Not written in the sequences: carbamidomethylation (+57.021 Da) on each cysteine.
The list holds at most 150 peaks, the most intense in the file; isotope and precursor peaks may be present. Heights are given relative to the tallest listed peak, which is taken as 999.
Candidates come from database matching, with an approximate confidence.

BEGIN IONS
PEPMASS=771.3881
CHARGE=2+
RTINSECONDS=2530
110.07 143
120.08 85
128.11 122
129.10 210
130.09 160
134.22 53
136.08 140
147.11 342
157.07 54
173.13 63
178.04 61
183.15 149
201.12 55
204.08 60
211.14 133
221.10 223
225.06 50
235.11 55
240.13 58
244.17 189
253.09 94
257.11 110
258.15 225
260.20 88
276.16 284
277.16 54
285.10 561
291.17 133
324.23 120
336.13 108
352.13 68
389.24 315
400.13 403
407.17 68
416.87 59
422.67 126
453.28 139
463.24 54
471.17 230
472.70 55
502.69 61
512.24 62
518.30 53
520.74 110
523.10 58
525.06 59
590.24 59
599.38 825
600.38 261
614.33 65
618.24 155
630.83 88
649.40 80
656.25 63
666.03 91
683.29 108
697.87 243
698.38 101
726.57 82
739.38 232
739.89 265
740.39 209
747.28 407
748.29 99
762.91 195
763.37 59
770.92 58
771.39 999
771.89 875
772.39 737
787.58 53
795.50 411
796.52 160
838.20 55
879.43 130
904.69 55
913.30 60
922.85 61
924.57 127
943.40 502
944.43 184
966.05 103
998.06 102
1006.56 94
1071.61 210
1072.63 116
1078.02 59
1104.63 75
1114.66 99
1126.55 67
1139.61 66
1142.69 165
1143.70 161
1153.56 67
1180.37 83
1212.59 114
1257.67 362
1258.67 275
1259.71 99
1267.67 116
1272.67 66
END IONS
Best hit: M(ox)HDAFEPVPILEK [very high]
Formula: C70H108N16O21S; Theoretical neutral mass: 1540.7596 Da; Mass error: +1.3 ppm; Matched intensity: 64%; Protein: Vam6/Vps39-like protein (VPS39, Q96JC1); Protein's organism: Homo sapiens; Precursor neutral mass: 1540.762 Da; Order not shown by the fragments: none
Fragment assignments: imm. H at 110.07, imm. F at 120.08, y1-H2O at 129.10, y1-NH3 at 130.09, y1 at 147.11, int(PI-CO) at 183.15, int(PI) at 211.14, b2-CH4SO at 221.10, int(HD) at 253.09, a2 at 257.11, y2-H2O at 258.15, y2 at 276.16, y2 iso1 at 277.16, b2 at 285.10, int(PIL) at 324.23, b3-CH4SO at 336.13, y3 at 389.24, b3 at 400.13, b4-CH4SO at 407.17, b7++ at 422.67, b4 at 471.17, b9++ at 520.74, a5 at 590.24, y5 at 599.38, y5 iso1 at 600.38, b5 at 618.24, y12++ at 697.87, y12++ iso1 at 698.38, b6 at 747.28, prec++ at 771.39, prec++ iso1 at 771.89, prec++ iso2 at 772.39, y7 at 795.50, b8 at 943.40, y9 at 1071.61, y11 at 1257.67, y11 iso1 at 1258.67

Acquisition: Derived from Homo sapiens. Digested with trypsin. Frag. method: HCD.